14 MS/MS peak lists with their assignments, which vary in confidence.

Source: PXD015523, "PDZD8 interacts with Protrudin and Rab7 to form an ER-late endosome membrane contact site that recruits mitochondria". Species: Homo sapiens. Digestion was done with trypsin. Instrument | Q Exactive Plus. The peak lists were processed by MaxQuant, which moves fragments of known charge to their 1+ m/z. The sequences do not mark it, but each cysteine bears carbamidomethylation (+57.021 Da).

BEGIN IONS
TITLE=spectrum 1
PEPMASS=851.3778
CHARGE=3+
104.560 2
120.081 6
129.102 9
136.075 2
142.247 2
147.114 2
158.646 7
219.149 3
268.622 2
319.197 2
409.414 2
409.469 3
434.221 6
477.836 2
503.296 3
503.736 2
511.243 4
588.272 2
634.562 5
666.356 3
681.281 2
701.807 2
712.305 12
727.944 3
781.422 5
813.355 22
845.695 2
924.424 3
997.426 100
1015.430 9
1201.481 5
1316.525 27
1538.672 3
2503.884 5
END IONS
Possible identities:
- VFKQYANDNGVDGEW(ox)TYDDATK, weak
Observed mass: 2551.112 Da
Peak annotations: immonium F = 120.081, y1-H2O = 129.102, immonium Y = 136.075, y1 = 147.114, a2 = 219.149, y3 = 319.197, y4 = 434.221, b4 = 503.296, b5 = 666.356, y6 = 712.305, y7 = 813.355, precursor-NH3³⁺ = 845.695, y8-H2O = 997.426, y8 = 1015.430, y10 = 1201.481, y11 = 1316.525

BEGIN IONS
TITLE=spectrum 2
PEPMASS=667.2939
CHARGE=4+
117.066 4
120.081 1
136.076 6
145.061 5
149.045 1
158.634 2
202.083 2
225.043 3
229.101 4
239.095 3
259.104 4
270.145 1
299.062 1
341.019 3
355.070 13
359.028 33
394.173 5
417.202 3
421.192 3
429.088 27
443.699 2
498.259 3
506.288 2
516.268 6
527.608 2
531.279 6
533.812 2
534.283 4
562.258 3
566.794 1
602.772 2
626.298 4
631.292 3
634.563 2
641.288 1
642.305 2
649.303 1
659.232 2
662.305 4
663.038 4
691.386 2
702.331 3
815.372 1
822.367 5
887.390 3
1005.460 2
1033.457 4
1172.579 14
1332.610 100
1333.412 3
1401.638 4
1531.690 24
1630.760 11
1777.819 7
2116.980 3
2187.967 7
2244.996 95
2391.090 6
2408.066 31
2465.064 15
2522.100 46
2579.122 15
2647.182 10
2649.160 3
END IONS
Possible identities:
- SGGGGYSQNRWGNNNR(me)DNNNSNNR, very weak
- SGGGGYSQNR(me)WGNNNRDNNNSNNR, very weak
Observed mass: 2665.146 Da
Peak annotations, taking the likeliest candidate: a2 = 117.066, immonium Y = 136.076, b2 = 145.061, b3 = 202.083, b4 = 259.104, precursor-NH3⁴⁺ = 663.038, y21³⁺ = 822.367, y18 = 2187.967, y20 = 2408.066, y21 = 2465.064, y22 = 2522.100, y23 = 2579.122

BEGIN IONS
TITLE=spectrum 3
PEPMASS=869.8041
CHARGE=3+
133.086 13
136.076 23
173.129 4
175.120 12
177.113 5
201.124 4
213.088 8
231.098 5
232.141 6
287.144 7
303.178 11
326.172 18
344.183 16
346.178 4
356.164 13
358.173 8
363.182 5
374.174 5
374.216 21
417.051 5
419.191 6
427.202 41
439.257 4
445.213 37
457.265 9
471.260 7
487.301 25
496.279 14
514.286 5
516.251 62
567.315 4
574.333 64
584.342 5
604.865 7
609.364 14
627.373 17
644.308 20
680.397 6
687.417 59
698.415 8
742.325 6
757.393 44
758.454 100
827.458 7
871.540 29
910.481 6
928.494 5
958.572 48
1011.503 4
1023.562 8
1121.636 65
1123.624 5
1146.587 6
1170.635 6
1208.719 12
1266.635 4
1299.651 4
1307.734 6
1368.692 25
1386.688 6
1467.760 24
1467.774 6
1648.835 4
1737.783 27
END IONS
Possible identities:
- ETILGLAETLEESVYSIAISLAQR isolated at M+1, very strong
Share of listed intensity explained: 63%
Bonds covered: 20 of 23
Observed mass: 2606.390 Da (M+1 peak)
Peak annotations: immonium Y = 136.076, internal SI-CO = 173.129, y1 = 175.120, internal SI = 201.124, b2-H2O = 213.088, b2 = 231.098, y2 = 303.178, b3-H2O = 326.172, b3 = 344.183, y3 = 374.216, b4-H2O = 439.257, b4 = 457.265, y4 = 487.301, b5-H2O = 496.279, b5 = 514.286, y5 = 574.333, b6-H2O = 609.364, b6 = 627.373, b7-H2O = 680.397, y6 = 687.417, b7 = 698.415, y7 = 758.454, b8 = 827.458, y8 = 871.540, b9 = 928.494, y9 = 958.572, y10 = 1121.636, b11 = 1170.635, y12 = 1307.734, b13-H2O = 1368.692, b14-H2O = 1467.760, b15 = 1648.835

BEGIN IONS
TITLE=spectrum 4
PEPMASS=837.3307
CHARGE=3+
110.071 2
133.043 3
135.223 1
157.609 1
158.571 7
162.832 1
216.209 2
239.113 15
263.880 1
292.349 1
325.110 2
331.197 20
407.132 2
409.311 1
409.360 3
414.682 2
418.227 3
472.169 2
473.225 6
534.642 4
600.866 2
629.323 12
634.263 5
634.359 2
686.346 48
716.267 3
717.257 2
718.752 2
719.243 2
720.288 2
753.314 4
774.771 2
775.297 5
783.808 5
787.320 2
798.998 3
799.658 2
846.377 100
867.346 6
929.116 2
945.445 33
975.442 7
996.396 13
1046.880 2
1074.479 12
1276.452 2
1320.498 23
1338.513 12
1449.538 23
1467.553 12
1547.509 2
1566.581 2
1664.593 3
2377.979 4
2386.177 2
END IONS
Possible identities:
- HTPNTSDNEGS(ph)DTEVCGPNSPSK, strong
Share of listed intensity explained: 72%
Bonds covered: 11 of 22
Observed mass: 2508.970 Da
Peak annotations: immonium H = 110.071, immonium C(cam) = 133.043, b2 = 239.113, y3 = 331.197, y8-H2O²⁺ = 414.682, y4 = 418.227, y9²⁺ = 473.225, y6 = 629.323, y7 = 686.346, b13²⁺ = 718.752, b7 = 753.314, b15-H3PO4²⁺ = 783.808, y8 = 846.377, b8 = 867.346, y9 = 945.445, b9 = 996.396, b19²⁺ = 1046.880, y10 = 1074.479, b13-H3PO4 = 1338.513, b14-H3PO4 = 1467.553, b14-H2O = 1547.509, b15 = 1664.593

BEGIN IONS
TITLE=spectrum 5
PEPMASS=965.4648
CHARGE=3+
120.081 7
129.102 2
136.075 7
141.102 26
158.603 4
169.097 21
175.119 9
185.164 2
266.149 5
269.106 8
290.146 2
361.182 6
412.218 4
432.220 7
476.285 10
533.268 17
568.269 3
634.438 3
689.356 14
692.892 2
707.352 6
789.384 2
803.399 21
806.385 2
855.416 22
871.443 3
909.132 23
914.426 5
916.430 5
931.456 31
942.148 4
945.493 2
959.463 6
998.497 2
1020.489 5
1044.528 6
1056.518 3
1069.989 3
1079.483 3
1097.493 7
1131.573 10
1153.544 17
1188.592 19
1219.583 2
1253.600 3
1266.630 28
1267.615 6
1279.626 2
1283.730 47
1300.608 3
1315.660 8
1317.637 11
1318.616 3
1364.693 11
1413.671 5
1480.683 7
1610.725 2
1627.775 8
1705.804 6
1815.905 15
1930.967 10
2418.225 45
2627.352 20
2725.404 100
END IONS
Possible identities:
- MHPALSAFPSNIFYEGSLQNGVTAADR isolated at M+1, weak
- MHPALSAFPSN(deam)IFYEGSLQNGVTAADR, very weak
Observed mass: 2893.373 Da (M+1 peak)
Peak annotations, taking the likeliest candidate: immonium F = 120.081, immonium Y = 136.075, internal PA-CO = 141.102, internal PA = 169.097, y1 = 175.119, b2 = 269.106, y2 = 290.146, y3 = 361.182, internal PSNI = 412.218, y4 = 432.220, y5 = 533.268, b11-H2O²⁺ = 568.269, y7 = 689.356, b13²⁺ = 707.352, y8 = 803.399, b8 = 855.416, y9-NH3 = 914.426, b17-H2O²⁺ = 916.430, y9 = 931.456, precursor-NH3³⁺ = 959.463, y11 = 1131.573, b11 = 1153.544, y12 = 1188.592, b12 = 1266.630, y13-NH3 = 1300.608, y13 = 1317.637, y15 = 1627.775, b15 = 1705.804

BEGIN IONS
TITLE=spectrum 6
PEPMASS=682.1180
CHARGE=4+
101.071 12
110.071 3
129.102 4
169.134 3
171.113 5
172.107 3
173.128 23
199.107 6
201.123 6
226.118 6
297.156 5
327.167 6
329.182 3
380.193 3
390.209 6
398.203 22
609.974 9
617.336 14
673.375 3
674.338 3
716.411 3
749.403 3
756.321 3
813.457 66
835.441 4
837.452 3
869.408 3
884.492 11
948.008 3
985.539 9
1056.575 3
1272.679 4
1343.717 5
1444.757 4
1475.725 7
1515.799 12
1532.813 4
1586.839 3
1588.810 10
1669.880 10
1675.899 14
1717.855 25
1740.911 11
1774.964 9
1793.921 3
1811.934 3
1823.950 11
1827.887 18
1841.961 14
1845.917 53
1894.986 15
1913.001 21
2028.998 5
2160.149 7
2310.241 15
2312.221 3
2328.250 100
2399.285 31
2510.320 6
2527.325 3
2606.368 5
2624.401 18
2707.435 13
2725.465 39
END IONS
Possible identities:
- TPQAPASANLVGPR(me)SAHATAPVNIAGSR, moderate
Observed mass: 2724.443 Da
Peak annotations: immonium Q = 101.071, immonium H = 110.071, a2 = 171.113, b2 = 199.107, internal PQ = 226.118, internal PQA = 297.156, b3 = 327.167, internal IAGS = 329.182, b4-H2O = 380.193, y4 = 390.209, b4 = 398.203, y6 = 617.336, y8 = 813.457, b17²⁺ = 835.441, y9 = 884.492, y10 = 985.539, y11 = 1056.575, b15-NH3 = 1444.757, b16-NH3 = 1515.799, b16 = 1532.813, b17 = 1669.880, y17 = 1675.899, b18 = 1740.911, y18 = 1774.964, b19-H2O = 1823.950, b19 = 1841.961, b20-H2O = 1894.986, b20 = 1913.001, y22 = 2160.149, y24-H2O = 2310.241, y24 = 2328.250, y25 = 2399.285, y26-NH3 = 2510.320, y26 = 2527.325, y27-H2O = 2606.368, y27 = 2624.401

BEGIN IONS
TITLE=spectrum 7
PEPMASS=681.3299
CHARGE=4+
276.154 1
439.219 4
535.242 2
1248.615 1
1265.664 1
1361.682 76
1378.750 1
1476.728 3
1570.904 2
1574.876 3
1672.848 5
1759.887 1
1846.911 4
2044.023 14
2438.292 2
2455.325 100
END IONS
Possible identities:
- AGMSSNQSISSPVLDAVPRT(ph)PSRER, weak
- AGMSSNQSISSPVLDAVPRTPS(ph)RER, very weak
Observed mass: 2721.290 Da
Peak annotations, taking the likeliest candidate: y10 = 1248.615, y11-H3PO4 = 1265.664, y12-H3PO4 = 1378.750, y12 = 1476.728, y14-H3PO4 = 1574.876, y14 = 1672.848, y15 = 1759.887, y16 = 1846.911

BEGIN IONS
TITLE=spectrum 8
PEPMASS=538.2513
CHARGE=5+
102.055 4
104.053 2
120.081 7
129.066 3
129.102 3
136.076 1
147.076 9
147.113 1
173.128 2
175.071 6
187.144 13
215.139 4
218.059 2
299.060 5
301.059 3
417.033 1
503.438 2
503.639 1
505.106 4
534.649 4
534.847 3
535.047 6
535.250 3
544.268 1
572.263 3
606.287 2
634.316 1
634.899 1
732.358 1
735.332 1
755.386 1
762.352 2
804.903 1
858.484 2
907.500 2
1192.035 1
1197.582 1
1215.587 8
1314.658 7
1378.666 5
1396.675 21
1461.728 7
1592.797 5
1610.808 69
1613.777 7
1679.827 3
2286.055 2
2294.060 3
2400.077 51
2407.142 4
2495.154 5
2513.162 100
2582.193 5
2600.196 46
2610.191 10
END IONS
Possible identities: no reliable match
Observed mass: 2686.220 Da

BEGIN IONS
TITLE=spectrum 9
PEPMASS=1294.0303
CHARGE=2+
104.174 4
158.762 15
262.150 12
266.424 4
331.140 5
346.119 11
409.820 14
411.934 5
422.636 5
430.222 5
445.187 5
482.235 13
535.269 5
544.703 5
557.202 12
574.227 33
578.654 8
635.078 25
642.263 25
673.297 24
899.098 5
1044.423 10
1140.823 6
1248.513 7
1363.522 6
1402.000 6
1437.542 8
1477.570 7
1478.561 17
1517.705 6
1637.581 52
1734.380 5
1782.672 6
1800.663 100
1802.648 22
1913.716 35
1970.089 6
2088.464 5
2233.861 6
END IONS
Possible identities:
- VENCAVIYCNDGFCELCGYSR isolated at M+1, very strong
Share of listed intensity explained: 53%
Bonds covered: 10 of 20
Observed mass: 2586.046 Da (M+1 peak)
Peak annotations: y2 = 262.150, internal CAV = 331.140, internal NCA = 346.119, internal NCAV = 445.187, y4 = 482.235, b5-NH3 = 557.202, b5 = 574.227, y5 = 642.263, b6 = 673.297, y8 = 1044.423, y10 = 1248.513, y11 = 1363.522, y12 = 1477.570, y12 13C = 1478.561, y14-H2O = 1782.672, y14 = 1800.663

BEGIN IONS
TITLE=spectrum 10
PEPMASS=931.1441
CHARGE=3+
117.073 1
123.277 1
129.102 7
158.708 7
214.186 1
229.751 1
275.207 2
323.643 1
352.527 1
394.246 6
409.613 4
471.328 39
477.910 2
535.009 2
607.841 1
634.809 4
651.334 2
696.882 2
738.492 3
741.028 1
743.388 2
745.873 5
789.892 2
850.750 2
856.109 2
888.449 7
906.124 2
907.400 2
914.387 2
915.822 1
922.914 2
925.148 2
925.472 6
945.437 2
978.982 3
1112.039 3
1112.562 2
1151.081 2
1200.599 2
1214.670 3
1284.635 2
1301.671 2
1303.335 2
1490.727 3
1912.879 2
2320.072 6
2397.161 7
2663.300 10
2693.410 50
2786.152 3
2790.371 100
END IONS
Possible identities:
- KPPAPPSPVQSQSPSTNWS(ph)PAVPVKK, moderate
- KPPAPPSPVQSQSPST(ph)NWSPAVPVKK, very weak
Observed mass: 2790.410 Da
Peak annotations, taking the likeliest candidate: y1-H2O = 129.102, y2 = 275.207, b4 = 394.246, y4 = 471.328, b12²⁺ = 607.841, b13²⁺ = 651.334, y13-H3PO4²⁺ = 696.882, y7 = 738.492, b15²⁺ = 743.388, y13²⁺ = 745.873, y8-NH3 = 888.449, precursor-H2O³⁺ = 925.148, precursor-NH3³⁺ = 925.472, y21²⁺ = 1151.081, b12 = 1214.670, b13-NH3 = 1284.635, b13 = 1301.671, y13 = 1490.727, y25 = 2663.300

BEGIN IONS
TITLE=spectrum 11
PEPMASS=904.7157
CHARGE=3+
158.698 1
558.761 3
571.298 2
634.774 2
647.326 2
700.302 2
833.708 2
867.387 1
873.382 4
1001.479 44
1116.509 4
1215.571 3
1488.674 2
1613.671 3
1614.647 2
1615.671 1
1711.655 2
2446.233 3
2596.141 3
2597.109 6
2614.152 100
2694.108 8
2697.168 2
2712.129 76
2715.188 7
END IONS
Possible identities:
- DRWIS(ph)ENQDSADVDPQEHSFTR, moderate
- DRWISENQDS(ph)ADVDPQEHSFTR, very weak
Observed mass: 2711.125 Da
Peak annotations, taking the likeliest candidate: y9²⁺ = 558.761, b4 = 571.298, y5 = 647.326, b12-H3PO4²⁺ = 700.302, y8 = 1001.479, y9 = 1116.509, y10 = 1215.571, y13 = 1488.674, b14-H3PO4 = 1613.671, b14 = 1711.655, y21 = 2597.109, precursor = 2712.129

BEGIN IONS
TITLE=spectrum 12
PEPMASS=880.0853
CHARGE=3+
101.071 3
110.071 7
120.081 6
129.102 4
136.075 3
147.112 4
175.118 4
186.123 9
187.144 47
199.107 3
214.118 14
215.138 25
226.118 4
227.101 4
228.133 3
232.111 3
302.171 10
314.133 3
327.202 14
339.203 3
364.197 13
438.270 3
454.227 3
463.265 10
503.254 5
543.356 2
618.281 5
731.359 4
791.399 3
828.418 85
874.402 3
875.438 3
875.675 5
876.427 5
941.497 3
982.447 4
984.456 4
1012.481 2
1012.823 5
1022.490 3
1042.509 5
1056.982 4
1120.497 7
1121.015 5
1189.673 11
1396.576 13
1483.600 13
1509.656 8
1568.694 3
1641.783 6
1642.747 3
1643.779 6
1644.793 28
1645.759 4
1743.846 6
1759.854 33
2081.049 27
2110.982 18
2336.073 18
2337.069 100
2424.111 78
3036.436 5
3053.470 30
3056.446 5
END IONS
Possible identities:
- TLSPEFNERFEW(diox)ELPLDEAQR, moderate
Observed mass: 2637.234 Da
Peak annotations: immonium Q = 101.071, immonium F = 120.081, y1 = 175.118, a2 = 187.144, internal PE-CO = 199.107, b2 = 215.138, internal PE = 227.101, b3 = 302.171, internal SPE = 314.133, y4 = 503.254, y5 = 618.281, y6 = 731.359, y7 = 828.418, precursor-NH3³⁺ = 874.402, y8 = 941.497, y15²⁺ = 982.447, y17²⁺ = 1120.497, b12 = 1568.694, y16 = 2110.982, b19 = 2336.073, y18 = 2337.069, y19 = 2424.111

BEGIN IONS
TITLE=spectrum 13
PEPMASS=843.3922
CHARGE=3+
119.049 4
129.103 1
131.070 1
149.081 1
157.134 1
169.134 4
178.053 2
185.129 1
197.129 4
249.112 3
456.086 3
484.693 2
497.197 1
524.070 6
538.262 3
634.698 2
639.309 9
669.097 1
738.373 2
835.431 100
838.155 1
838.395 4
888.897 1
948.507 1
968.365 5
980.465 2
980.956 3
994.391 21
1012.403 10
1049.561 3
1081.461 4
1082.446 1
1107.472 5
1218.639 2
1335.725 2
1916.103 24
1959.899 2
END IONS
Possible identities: no reliable match
Observed mass: 2527.155 Da

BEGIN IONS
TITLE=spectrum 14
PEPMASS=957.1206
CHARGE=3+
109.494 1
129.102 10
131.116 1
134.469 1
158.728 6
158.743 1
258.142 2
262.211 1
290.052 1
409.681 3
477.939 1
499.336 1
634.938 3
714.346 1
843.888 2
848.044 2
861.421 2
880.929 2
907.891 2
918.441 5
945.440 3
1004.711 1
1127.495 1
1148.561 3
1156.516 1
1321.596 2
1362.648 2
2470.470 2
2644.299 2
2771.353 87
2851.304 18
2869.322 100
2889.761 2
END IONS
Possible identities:
- KVTGTEGSSSTLVDYTSTSSTGGS(ph)PVRK, very weak
- KVTGTEGSSSTLVDYTSTSS(ph)TGGSPVRK, very weak
- KVTGTEGSSSTLVDYTSTS(ph)STGGSPVRK, very weak
- KVTGTEGSSSTLVDYTSTSST(ph)GGSPVRK, very weak
Observed mass: 2868.340 Da
Peak annotations, taking the likeliest candidate: y1-H2O = 129.102, y22²⁺ = 1127.495, b12 = 1148.561, y11 = 1156.516, b14 = 1362.648